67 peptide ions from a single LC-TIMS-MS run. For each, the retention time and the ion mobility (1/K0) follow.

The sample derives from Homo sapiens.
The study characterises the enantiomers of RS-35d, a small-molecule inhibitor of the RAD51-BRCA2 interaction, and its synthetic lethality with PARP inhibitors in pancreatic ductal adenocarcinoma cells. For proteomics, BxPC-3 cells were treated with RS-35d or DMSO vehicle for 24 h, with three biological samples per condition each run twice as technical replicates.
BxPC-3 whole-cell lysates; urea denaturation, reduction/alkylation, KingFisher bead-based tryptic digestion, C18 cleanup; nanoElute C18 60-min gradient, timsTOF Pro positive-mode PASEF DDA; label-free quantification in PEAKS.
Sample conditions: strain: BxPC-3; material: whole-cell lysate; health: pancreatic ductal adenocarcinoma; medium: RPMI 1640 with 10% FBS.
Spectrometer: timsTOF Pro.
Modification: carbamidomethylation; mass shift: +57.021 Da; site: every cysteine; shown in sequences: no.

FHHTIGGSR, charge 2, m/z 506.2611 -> 1/K0 0.825, RT 9.7 min
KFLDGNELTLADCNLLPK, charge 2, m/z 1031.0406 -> 1/K0 1.207, RT 44.1 min
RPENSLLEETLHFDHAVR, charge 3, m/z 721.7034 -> 1/K0 0.983, RT 34.5 min
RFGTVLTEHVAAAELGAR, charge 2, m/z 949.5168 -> 1/K0 1.155, RT 31.6 min
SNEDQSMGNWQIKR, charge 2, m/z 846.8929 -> 1/K0 1.048, RT 23.8 min
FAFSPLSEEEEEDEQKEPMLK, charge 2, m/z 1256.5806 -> 1/K0 1.274, RT 38.7 min
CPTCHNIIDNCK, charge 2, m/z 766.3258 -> 1/K0 1.029, RT 16.1 min
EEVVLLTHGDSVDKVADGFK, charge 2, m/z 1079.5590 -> 1/K0 1.247, RT 35.4 min
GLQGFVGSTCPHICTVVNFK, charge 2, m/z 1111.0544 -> 1/K0 1.271, RT 40.2 min
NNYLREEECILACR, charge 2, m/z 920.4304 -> 1/K0 1.144, RT 33.6 min
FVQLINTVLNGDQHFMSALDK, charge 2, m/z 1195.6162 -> 1/K0 1.356, RT 54.4 min
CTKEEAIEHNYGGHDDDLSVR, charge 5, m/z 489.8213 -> 1/K0 0.851, RT 20.6 min
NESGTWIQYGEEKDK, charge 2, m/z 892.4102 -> 1/K0 1.118, RT 25.1 min
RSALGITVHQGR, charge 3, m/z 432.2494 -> 1/K0 0.776, RT 15.7 min
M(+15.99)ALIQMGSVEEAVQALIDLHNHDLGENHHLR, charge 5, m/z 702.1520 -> 1/K0 0.943, RT 51.8 min
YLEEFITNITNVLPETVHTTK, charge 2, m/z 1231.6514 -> 1/K0 1.382, RT 53.9 min
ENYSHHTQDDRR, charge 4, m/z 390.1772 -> 1/K0 0.700, RT 6.5 min
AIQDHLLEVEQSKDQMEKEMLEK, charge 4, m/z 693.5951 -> 1/K0 0.930, RT 36.4 min
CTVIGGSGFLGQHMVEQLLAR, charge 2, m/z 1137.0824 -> 1/K0 1.391, RT 49.4 min
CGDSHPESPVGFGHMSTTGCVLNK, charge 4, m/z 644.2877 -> 1/K0 0.927, RT 28.6 min
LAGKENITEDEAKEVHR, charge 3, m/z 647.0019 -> 1/K0 0.906, RT 17.1 min
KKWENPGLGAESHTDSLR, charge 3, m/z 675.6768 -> 1/K0 0.947, RT 19.8 min
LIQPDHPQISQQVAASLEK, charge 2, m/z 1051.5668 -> 1/K0 1.206, RT 32.5 min
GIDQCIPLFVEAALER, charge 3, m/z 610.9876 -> 1/K0 0.892, RT 56.8 min
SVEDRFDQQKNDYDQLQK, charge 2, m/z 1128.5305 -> 1/K0 1.178, RT 24.3 min
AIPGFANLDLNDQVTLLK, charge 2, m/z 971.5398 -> 1/K0 1.219, RT 47.7 min
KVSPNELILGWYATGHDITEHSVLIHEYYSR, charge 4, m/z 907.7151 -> 1/K0 1.072, RT 47.1 min
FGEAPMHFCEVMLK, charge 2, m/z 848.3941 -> 1/K0 1.103, RT 38.2 min
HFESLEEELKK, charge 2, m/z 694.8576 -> 1/K0 0.994, RT 24.4 min
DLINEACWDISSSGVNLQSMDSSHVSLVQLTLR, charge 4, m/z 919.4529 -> 1/K0 1.092, RT 58.7 min
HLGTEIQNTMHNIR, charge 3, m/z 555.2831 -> 1/K0 0.876, RT 25.0 min
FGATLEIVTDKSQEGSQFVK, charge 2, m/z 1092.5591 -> 1/K0 1.302, RT 36.3 min
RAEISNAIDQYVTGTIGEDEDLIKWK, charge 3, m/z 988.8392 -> 1/K0 1.149, RT 50.8 min
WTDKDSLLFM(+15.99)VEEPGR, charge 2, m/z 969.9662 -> 1/K0 1.249, RT 43.2 min
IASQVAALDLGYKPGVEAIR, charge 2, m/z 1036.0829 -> 1/K0 1.272, RT 37.8 min
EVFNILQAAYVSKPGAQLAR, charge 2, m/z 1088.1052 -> 1/K0 1.301, RT 43.3 min
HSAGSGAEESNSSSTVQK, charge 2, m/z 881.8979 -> 1/K0 1.067, RT 7.5 min
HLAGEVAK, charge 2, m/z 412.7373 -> 1/K0 0.808, RT 7.8 min
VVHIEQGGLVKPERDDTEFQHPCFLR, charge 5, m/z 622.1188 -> 1/K0 0.938, RT 31.6 min
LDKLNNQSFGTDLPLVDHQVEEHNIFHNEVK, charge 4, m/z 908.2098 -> 1/K0 1.101, RT 38.4 min
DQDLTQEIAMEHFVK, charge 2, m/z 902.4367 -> 1/K0 1.123, RT 38.5 min
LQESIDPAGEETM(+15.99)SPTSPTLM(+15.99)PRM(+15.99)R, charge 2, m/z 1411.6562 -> 1/K0 1.314, RT 28.4 min
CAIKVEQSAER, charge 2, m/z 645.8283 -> 1/K0 0.963, RT 14.9 min
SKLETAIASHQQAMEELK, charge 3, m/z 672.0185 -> 1/K0 0.887, RT 27.2 min
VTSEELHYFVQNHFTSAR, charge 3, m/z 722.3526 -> 1/K0 0.956, RT 33.5 min
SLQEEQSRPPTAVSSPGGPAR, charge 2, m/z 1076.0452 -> 1/K0 1.199, RT 20.9 min
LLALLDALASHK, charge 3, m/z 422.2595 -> 1/K0 0.771, RT 45.4 min
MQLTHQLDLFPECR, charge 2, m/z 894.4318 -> 1/K0 1.123, RT 38.3 min
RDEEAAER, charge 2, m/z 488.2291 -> 1/K0 0.816, RT 22.7 min
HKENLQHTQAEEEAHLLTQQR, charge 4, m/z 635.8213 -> 1/K0 0.909, RT 20.4 min
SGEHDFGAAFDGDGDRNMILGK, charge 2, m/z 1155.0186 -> 1/K0 1.220, RT 34.2 min
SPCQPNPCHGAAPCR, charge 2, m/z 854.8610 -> 1/K0 1.035, RT 13.8 min
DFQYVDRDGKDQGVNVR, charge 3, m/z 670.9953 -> 1/K0 0.889, RT 23.7 min
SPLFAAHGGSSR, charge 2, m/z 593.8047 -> 1/K0 0.921, RT 16.1 min
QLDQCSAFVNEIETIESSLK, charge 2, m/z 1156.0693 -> 1/K0 1.271, RT 58.5 min
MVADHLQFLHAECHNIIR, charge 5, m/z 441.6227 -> 1/K0 0.801, RT 32.2 min
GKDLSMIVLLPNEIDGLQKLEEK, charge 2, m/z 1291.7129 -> 1/K0 1.350, RT 49.6 min
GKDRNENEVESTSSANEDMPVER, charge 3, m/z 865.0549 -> 1/K0 0.928, RT 19.5 min
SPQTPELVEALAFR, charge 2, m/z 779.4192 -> 1/K0 1.040, RT 45.9 min
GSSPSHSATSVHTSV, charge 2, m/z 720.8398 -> 1/K0 0.956, RT 13.8 min
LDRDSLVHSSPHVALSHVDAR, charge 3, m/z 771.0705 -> 1/K0 0.947, RT 24.5 min
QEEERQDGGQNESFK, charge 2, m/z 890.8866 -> 1/K0 1.048, RT 12.9 min
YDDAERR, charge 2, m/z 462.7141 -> 1/K0 0.792, RT 13.5 min
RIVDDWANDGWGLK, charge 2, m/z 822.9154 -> 1/K0 1.075, RT 37.8 min
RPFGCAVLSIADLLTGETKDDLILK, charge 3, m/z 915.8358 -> 1/K0 1.158, RT 56.6 min
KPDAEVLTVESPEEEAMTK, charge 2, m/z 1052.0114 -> 1/K0 1.193, RT 31.3 min
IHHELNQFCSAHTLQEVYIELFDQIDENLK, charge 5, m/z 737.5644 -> 1/K0 1.017, RT 57.4 min